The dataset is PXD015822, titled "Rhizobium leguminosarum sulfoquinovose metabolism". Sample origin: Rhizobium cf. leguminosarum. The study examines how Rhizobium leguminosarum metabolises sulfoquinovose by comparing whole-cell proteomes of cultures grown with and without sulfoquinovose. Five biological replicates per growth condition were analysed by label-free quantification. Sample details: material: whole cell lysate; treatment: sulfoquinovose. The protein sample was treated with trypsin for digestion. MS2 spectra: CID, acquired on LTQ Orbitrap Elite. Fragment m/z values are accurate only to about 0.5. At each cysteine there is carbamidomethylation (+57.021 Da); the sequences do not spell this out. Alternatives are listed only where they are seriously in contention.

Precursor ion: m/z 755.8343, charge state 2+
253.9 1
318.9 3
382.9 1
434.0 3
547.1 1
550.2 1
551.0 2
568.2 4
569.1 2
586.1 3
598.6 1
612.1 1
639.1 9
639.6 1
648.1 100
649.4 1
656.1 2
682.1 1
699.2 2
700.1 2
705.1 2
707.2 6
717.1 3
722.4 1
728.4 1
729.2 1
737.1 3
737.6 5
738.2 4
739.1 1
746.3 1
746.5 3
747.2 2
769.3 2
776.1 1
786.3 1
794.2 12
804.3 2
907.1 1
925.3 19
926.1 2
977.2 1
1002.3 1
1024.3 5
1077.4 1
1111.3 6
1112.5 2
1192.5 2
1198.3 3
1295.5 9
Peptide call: TNPSSVMSCIDSGR 99%
Modified residues: only the fixed ones | Monoisotopic mass: 1509.6552 Da | Mass error: -0.7 ppm | Share of listed intensity explained: 79%
Matched peaks: 318.9 y3; 434.0 y4; 568.2 b6-18; 586.1 b6; 639.1 y12-18(2+); 648.1 y12(2+); 699.2 b7-18; 705.1 y13(2+); 707.2 y6; 717.1 b7; 794.2 y7; 925.3 y8; 926.1 y8 13C; 1024.3 y9; 1077.4 b10; 1111.3 y10; 1112.5 y10 13C; 1198.3 y11; 1295.5 y12